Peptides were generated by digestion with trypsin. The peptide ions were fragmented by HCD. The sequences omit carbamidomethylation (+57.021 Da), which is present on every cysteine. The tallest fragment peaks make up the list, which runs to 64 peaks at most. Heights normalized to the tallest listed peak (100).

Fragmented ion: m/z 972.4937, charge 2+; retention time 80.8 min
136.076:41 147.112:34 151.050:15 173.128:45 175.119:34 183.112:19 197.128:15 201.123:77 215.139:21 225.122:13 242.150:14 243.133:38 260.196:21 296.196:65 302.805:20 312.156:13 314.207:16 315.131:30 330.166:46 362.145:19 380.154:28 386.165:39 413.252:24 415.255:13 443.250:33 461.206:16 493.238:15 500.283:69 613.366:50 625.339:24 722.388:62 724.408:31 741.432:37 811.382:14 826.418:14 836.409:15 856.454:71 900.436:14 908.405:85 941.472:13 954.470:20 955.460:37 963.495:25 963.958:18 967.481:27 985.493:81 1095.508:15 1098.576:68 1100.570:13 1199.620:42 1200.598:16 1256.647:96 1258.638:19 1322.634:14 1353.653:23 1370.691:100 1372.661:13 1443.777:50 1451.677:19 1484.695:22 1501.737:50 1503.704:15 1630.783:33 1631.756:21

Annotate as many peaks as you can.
{"147.112": "y1", "173.128": "a2", "183.112": "b2-H2O", "197.128": "int. TL-H2O", "201.123": "b2", "215.139": "int. TL", "225.122": "int. IE-H2O", "242.150": "int. QL", "243.133": "int. IE", "260.196": "y2", "296.196": "b3-H2O", "312.156": "int. SIE-H2O", "314.207": "b3", "330.166": "int. SIE", "413.252": "y3", "415.255": "a4", "443.250": "b4", "461.206": "int. SIEM", "500.283": "y4", "613.366": "y5", "741.432": "y6", "856.454": "y7", "941.472": "b9-H2O", "963.495": "precursor-H2O 2+", "967.481": "y8-H2O", "985.493": "y8", "1098.576": "y9", "1199.620": "y10", "1256.647": "y11", "1353.653": "y12-NH3", "1370.691": "y12", "1484.695": "y13-NH3", "1501.737": "y13", "1630.783": "y14"}

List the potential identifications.
ISIEMNGTLEDQLSH[Oxidation]LK (prob. 90%)

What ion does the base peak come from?
The peak at m/z 1370.691 comes from y12, that is, the last 12 residues (NGTLEDQLSHLK), charge 1+.

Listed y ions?
y1, y2, y3, y4, y5, y6, y7, y8, y9, y10, y11, y12, y13 and y14.

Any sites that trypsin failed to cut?
None present.

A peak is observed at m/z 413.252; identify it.
The peak at m/z 413.252 is assigned to y3, which represents the last 3 residues (HLK), charge 1+.